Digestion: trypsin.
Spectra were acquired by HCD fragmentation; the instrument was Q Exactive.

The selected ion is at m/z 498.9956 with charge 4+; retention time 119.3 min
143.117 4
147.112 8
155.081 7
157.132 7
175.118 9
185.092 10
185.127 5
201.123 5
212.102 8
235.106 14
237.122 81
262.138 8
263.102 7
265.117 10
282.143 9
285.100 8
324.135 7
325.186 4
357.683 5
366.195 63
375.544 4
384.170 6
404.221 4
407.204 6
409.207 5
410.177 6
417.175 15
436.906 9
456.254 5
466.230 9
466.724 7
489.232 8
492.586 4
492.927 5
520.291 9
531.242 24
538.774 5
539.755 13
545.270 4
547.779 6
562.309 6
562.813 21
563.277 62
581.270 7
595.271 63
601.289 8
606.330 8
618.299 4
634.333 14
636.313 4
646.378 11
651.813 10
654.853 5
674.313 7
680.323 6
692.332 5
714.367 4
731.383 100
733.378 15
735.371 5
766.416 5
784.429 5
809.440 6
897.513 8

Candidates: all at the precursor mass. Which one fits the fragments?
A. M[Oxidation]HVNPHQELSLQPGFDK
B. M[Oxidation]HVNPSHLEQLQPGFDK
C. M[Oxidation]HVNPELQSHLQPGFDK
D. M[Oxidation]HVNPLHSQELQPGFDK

B, M[Oxidation]HVNPSHLEQLQPGFDK.

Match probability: 0.99
Annotation: 595.27: b5, 563.28: y5, 531.24: b9^2+, 417.18: PGFD internal, 651.81: b11^2+, 282.14: y5^2+, 466.23: y4, 262.14: y2, 147.11: y1, 285.10: b2, 466.72: b8^2+, 674.31: y6-17, 384.17: b3, 410.18: b7^2+, 409.21: y3, 692.33: PSHLEQ internal, 618.30: b6-64, 545.27: y5-18